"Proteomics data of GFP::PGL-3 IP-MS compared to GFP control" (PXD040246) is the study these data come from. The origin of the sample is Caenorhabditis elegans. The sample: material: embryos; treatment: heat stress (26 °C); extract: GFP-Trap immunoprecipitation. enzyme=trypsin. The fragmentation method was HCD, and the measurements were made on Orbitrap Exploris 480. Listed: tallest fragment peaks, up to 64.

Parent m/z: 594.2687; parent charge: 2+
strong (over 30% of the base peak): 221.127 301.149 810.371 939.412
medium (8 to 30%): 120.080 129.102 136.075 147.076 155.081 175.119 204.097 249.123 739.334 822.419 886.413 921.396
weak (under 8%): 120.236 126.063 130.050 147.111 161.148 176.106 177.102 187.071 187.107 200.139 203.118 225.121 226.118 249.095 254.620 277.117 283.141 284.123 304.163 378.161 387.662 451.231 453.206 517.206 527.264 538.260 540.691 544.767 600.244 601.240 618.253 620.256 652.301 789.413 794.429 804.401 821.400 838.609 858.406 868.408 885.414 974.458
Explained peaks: 175.119 y1+, 304.163 y2+, 451.231 y3+, 538.260 y4+, 652.301 y5+, 739.334 y6+, 810.371 y7+, 939.412 y8+, 249.123 b2+, 378.161 b3+, 921.396 y8-H2O+, 221.127 a2+, 277.117 int FE, 120.080 immonium F
Top candidate: TFEASNSFER
Certainty: 99%
Modifications: none; Theoretical neutral mass: 1186.5255 Da; Share of listed intensity explained: 54%; Cleavages seen: 8 of 9; Taxon: Caenorhabditis elegans; Stretches of unproven order: T1-F2